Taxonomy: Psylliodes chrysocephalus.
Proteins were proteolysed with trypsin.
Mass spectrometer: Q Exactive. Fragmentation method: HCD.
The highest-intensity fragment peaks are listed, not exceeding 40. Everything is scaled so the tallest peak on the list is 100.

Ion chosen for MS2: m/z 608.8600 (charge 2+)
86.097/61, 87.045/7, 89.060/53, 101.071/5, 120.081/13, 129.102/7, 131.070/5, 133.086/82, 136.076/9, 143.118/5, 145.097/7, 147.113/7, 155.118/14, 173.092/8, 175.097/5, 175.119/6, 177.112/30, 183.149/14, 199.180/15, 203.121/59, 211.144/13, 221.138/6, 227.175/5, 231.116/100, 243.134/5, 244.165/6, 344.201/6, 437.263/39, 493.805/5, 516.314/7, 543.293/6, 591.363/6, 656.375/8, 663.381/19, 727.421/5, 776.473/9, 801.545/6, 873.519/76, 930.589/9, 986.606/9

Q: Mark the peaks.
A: imm L/I = 86.097; imm Q = 101.071; imm F = 120.081; y1-H2O = 129.102; y1 = 147.113; int(IP-CO) = 183.149; a2 = 203.121; int(IP) = 211.144; b2 = 231.116; b3 = 344.201; y8 2+ = 437.263; y9 2+ = 493.805; y5 = 516.314; int(PLFGQ) = 543.293; int(PLFGQL) = 656.375; y6 = 663.381; y7 = 776.473; y8 = 873.519; y9 = 986.606

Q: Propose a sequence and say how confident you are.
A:
* VMIPLFGQLAK: 0.99

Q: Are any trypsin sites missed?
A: None.